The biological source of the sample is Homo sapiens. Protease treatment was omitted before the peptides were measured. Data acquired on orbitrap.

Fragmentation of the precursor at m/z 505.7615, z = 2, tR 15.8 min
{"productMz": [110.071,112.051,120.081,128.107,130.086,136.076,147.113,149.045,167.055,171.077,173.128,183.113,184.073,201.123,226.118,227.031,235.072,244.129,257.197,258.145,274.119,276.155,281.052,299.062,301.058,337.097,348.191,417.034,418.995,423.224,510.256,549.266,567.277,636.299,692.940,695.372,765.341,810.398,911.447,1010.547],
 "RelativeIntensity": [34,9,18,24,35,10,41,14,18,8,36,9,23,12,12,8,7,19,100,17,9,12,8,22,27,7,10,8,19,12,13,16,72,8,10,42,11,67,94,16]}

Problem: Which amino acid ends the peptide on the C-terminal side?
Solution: K, lysine.

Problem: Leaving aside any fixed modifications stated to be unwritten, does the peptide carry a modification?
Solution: No.

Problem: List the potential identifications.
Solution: VTDKGSFEK
Confidence: secure, 99%
Runners-up: n/a

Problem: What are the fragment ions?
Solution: 120.081 = F immonium; 130.086 = y1-NH3; 147.113 = y1; 173.128 = a2; 183.113 = b2-H2O; 201.123 = b2; 244.129 = int(DK); 258.145 = y2-H2O; 276.155 = y2; 348.191 = y6 2+; 423.224 = y3; 510.256 = y4; 549.266 = y5-H2O; 567.277 = y5; 695.372 = y6; 810.398 = y7; 911.447 = y8

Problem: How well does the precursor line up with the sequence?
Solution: Compared with the calculated m/z (505.7613), the error amounts to +0.4 ppm.

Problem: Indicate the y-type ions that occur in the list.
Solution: y1, y2, y3, y4, y5, y6, y7 and y8.

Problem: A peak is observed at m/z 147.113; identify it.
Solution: m/z 147.113 corresponds to y1, i.e. the last residue (K), charge 1+.